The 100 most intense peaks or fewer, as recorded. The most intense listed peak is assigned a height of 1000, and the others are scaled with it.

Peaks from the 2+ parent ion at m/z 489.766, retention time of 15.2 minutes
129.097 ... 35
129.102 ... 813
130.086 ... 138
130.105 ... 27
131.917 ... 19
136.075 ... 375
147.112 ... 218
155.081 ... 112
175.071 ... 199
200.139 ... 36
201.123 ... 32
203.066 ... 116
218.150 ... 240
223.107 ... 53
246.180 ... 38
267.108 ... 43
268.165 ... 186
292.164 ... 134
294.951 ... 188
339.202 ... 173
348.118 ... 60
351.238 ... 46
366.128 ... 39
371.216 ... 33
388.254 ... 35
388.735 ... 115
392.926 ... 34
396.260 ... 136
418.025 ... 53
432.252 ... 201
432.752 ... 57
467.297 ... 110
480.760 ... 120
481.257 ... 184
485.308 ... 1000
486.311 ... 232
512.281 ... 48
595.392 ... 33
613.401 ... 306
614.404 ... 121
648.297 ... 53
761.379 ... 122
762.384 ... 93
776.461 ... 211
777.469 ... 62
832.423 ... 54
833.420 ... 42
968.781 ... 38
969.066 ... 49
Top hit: DSYKPGIAK
ID confidence: 99%
Theoretical neutral mass: 977.5182 Da
Share of listed intensity explained: 88%
Interpreted peaks: y1-H2O (129.102), y1-NH3 (130.086), y1-H2O 13C (130.105), immonium Y (136.075), y1 (147.112), int(PG) (155.081), a2 (175.071), y2-H2O (200.139), y2-NH3 (201.123), b2 (203.066), y2 (218.150), int(PGI) (268.165), int(YK) (292.164), int(PGIA) (339.202), b3-H2O (348.118), b3 (366.128), y4 (388.254), y7++ (388.735), int(KPGI) (396.260), y8++ (432.252), y8++ 13C (432.752), precursor-H2O++ (480.760), precursor-NH3++ (481.257), y5 (485.308), y5 13C (486.311), y6 (613.401), y6 13C (614.404), b6 (648.297), b7 (761.379), b7 13C (762.384), y7 (776.461), y7 13C (777.469), b8 (832.423), b8 13C (833.420)

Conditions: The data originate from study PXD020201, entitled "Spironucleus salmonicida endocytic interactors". Species sampled: Spironucleus salmonicida. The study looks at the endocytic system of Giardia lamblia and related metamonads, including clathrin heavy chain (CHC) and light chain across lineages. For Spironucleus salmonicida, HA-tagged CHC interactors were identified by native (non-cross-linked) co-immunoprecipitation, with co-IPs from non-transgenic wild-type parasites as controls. Enzyme used for proteolysis: trypsin. Note that the instrument was Orbitrap Fusion Lumos.